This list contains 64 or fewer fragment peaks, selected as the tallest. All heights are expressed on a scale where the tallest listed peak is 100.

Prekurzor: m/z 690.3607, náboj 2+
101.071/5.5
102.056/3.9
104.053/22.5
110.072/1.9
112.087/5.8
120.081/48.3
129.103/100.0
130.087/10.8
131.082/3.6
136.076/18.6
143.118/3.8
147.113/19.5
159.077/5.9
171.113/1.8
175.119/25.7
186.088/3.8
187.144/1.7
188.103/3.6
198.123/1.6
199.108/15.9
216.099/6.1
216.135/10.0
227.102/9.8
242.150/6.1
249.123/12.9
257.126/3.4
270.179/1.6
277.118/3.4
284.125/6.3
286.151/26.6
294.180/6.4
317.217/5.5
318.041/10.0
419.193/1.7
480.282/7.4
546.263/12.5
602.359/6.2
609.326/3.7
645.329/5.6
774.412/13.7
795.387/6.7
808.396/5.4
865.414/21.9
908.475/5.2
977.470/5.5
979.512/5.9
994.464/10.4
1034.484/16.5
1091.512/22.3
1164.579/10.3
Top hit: SKGQALADEYGIK
How sure: 99%
Chemical formula: C60H98N16O21; Bonds covered: 8 of 12; Precursor neutral mass: 1378.707 Da
Explained peaks:
147.113: y1+
317.217: y3+
480.282: y4+
609.326: y5+
795.387: y7+
908.475: y8+
979.512: y9+
1164.579: y11+
216.135: b2+
129.103: y1-H2O+
130.087: y1-NH3+
198.123: b2-H2O+
199.108: b2-NH3+
257.126: GQA internal
101.071: immonium Q
102.056: immonium E
136.076: immonium Y

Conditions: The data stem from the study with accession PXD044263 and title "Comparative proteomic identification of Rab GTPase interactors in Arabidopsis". The analysed material came from Arabidopsis thaliana. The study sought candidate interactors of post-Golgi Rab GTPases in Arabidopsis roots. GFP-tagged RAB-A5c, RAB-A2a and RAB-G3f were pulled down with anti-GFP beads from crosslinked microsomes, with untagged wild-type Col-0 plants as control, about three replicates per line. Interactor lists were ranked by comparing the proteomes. Experimental condition: strain: Col-0; material: roots; treatment: naphthyl acetic acid; dose: 5 µM; time: 3 days after treatment (17 days growth); medium: 0.3x Murashige and Skoog, 1% sucrose, liquid; extract: anti-GFP co-immunoprecipitation of crosslinked microsomes. The protease used was trypsin. Which instrument? Q Exactive.